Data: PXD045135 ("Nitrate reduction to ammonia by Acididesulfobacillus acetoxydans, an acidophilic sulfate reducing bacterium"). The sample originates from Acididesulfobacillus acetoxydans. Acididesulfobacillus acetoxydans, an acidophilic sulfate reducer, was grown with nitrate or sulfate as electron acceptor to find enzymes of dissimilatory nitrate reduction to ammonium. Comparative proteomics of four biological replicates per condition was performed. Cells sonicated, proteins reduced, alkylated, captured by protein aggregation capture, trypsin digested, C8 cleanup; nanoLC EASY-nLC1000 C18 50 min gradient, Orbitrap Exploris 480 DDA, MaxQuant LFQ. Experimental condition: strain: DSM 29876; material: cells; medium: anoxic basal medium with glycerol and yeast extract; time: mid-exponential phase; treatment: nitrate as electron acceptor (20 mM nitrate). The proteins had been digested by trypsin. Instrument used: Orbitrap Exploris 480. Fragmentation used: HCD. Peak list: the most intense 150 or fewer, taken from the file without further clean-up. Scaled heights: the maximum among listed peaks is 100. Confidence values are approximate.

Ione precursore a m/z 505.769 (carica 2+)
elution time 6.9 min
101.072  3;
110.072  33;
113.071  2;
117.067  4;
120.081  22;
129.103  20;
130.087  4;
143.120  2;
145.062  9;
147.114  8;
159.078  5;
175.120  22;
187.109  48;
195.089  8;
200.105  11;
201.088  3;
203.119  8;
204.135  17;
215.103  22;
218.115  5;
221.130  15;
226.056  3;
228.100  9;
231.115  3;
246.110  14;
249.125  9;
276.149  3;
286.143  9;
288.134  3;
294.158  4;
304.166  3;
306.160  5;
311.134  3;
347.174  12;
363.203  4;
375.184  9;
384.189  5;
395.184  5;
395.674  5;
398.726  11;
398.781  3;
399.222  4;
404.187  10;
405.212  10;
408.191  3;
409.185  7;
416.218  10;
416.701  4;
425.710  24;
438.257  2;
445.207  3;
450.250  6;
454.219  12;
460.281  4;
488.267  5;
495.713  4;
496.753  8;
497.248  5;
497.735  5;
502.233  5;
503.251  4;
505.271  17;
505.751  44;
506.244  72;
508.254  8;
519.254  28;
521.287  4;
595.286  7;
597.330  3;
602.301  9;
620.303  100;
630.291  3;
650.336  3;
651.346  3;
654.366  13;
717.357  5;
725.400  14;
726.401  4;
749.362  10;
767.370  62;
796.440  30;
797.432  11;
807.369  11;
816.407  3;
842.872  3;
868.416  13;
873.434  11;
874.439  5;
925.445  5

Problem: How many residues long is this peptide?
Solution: It has 10 residues.

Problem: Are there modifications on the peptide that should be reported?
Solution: No modifications to list.

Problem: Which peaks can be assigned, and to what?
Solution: 110.07 imm(H), 129.10 y_1-18, 130.09 y_1-17, 147.11 y_1, 187.11 a_2, 200.11 int(AAG), 215.10 b_2, 286.14 b_3, 363.20 y_7^2, 398.73 y_8^2, 460.28 y_4, 654.37 y_6, 725.40 y_7, 726.40 y_7 13C, 796.44 y_8

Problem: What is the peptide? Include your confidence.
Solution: DVAAGHLAEK
Confidence in the match: very strong, 99%
Probably co-isolated: SGTFTNTER (2+, m/z 506.74): 145.06 b_2, 175.12 y_1, 246.11 b_3, 304.17 y_2, 405.21 y_3, 519.25 y_4, 620.30 y_5, 767.37 y_6, 925.45 y_8